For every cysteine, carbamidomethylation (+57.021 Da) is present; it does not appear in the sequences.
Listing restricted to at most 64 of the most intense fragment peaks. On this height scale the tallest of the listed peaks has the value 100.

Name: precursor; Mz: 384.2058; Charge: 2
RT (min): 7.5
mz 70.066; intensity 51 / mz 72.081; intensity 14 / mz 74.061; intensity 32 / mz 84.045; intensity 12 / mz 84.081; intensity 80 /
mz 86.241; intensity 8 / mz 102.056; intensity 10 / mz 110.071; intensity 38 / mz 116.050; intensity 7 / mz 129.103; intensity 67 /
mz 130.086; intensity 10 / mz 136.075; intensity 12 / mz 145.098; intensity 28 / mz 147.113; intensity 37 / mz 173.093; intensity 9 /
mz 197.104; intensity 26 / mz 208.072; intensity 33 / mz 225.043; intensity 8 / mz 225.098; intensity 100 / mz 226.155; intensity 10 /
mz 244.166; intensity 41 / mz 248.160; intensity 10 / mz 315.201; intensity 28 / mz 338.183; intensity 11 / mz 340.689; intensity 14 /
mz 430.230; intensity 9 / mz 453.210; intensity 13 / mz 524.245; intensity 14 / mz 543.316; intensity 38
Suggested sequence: SHIDAPK
Estimated confidence: confident, 99%
Modified residues: none; Chemical formula: C33H54N10O11; Precursor error: -0.4 ppm; Intensity explained: 76%; Bond coverage: 6 of 6; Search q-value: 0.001; Precursor neutral mass: 766.397 Da; Order not shown by the fragments: none
Marked peaks: b2 (225.098), imm K-NH3 (84.081), y1-H2O (129.103), imm P (70.066), y2 (244.166), imm H (110.071), y5 (543.316), y1 (147.113), y3 (315.201), a2 (197.104), b5 (524.245), y6 2+ (340.689), b4 (453.210), b3 (338.183), y1-NH3 (130.086), y2-H2O (226.155), y4 (430.230)

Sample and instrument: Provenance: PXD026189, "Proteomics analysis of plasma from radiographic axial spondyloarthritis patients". Taxon: Homo sapiens. Plasma depleted of six abundant proteins (Hu6 affinity cartridge), short SDS-PAGE migration, single band excised, trypsin digestion, label-free LC-MS/MS on Q Exactive HF. Digestion protease: trypsin. The instrument in this experiment was Q Exactive HF.